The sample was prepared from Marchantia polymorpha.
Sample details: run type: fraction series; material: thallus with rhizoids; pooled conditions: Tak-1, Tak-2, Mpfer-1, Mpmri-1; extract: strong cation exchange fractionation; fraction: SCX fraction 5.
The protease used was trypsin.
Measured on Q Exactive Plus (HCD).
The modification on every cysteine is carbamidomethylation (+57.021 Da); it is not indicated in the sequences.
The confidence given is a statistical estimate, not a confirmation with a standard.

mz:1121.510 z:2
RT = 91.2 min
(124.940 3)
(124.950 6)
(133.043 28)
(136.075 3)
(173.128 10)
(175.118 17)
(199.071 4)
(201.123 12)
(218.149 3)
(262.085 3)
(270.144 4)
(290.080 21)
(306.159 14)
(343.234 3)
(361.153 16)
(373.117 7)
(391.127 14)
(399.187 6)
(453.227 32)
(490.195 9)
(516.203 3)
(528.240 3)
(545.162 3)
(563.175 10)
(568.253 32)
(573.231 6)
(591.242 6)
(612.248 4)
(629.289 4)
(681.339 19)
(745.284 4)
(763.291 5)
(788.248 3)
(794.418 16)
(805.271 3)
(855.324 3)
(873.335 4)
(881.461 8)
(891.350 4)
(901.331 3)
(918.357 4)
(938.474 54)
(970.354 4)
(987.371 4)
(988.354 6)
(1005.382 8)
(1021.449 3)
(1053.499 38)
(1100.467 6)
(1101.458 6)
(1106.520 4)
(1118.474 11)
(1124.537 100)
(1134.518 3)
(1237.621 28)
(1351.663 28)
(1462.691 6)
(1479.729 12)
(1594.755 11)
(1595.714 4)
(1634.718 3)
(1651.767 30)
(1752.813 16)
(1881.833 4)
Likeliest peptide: SLCETGDQNIADGSLLDFMR (prob. 99%)
PTMs: only the fixed ones; Share of listed intensity explained: 85%; From protein: phosphoenolpyruvate carboxylase (AXG93_2442s1010, A0A176VE82); Taxon: Marchantia polymorpha; Stretches of unproven order: S1-L2, G13-S14
Marked peaks:
133.043  imm. C(cam)
173.128  a2+
175.118  y1+
201.123  b2+
262.085  internal CE-CO
290.080  internal CE
306.159  y2+
361.153  b3+
373.117  internal CET-H2O
391.127  internal CET
453.227  y3+
490.195  b4+
568.253  y4+
573.231  b5-H2O+
591.242  b5+
681.339  y5+
745.284  b7-H2O+
763.291  b7+
794.418  y6+
873.335  b8-H2O+
891.350  b8+
938.474  y8+
1005.382  b9+
1021.449  y18++
1053.499  y9+
1100.467  b10-H2O+
1101.458  b10-NH3+
1106.520  y10-H2O+
1118.474  b10+
1124.537  y10+
1237.621  y11+
1351.663  y12+
1462.691  y13-NH3+
1479.729  y13+
1594.755  y14+
1651.767  y15+
1752.813  y16+